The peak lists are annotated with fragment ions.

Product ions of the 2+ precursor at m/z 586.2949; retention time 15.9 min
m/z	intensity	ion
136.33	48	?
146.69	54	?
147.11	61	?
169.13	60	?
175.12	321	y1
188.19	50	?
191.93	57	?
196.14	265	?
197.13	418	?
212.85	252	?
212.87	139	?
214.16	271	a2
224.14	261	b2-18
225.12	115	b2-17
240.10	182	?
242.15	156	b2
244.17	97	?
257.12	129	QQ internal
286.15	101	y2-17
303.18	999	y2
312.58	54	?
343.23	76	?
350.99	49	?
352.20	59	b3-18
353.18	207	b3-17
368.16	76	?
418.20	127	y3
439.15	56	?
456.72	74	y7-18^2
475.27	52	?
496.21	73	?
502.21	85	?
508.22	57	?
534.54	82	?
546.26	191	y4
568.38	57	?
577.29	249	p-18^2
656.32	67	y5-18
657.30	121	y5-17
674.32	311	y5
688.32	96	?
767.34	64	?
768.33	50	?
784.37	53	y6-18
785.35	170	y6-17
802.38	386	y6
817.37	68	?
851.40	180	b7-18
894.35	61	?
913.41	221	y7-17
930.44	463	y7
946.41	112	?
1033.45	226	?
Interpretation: QLQQQQDQR
Confidence in the match: firm, 99%
Mods: none; Bonds covered: 7 of 8; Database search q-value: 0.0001; Organism: Mus musculus; Order not shown by the fragments: Q1-L2

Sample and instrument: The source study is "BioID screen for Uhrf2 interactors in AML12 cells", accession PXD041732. Source organism: Mus musculus. Recorded for this sample: strain: AML12; material: hepatocyte cell line cells; genotype: doxycycline-inducible Uhrf2-BioID; treatment: doxycycline + MG-132; dose: doxycycline 10 ug/ml, MG-132 5 uM; medium: DMEM, 10% FBS, 1% penicillin/streptomycin, 50 uM biotin; extract: streptavidin pull-down of biotinylated proteins. The digest was prepared with trypsin. Acquisition instrument: Q Exactive HF.